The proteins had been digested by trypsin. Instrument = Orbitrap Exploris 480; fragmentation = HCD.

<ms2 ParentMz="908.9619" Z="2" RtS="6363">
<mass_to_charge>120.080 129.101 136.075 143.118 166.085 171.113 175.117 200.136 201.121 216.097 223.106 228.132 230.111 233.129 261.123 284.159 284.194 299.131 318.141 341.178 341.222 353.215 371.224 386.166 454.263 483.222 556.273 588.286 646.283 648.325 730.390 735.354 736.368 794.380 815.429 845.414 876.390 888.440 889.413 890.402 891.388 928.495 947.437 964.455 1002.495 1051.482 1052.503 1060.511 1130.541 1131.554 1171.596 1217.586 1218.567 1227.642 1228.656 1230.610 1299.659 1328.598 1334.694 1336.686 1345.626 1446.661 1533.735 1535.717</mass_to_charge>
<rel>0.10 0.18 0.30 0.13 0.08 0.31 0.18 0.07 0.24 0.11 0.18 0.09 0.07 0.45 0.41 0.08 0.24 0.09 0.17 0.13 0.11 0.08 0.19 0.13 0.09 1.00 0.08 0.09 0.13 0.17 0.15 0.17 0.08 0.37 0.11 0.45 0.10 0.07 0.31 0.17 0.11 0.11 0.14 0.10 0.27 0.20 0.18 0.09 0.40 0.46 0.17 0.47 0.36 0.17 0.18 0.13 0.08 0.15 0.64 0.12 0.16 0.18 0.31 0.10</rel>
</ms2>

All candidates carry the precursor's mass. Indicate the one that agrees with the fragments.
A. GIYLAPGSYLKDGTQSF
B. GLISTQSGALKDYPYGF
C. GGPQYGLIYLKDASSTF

Answer B: GLISTQSGALKDYPYGF. Matched b and y ions per candidate: 2 for A, 18 for B and 1 for C.

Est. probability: 99%
Peak assignments:
120.080  Imm-F
136.075  Imm-Y
143.118  a2
166.085  y1
171.113  b2
201.121  internal IS
216.097  internal QS
223.106  y2
230.111  internal TQ
233.129  internal YP-CO
261.123  internal YP
284.194  b3
318.141  internal PYG
353.215  b4-H2O
371.224  b4
386.166  y3
454.263  b5-H2O
483.222  y4
646.283  y5
815.429  b9
889.413  y7
928.495  b10
1002.495  y8
1130.541  y10
1217.586  y11
1328.598  y12-NH3
1334.694  b13
1345.626  y12
1446.661  y13
1533.735  y14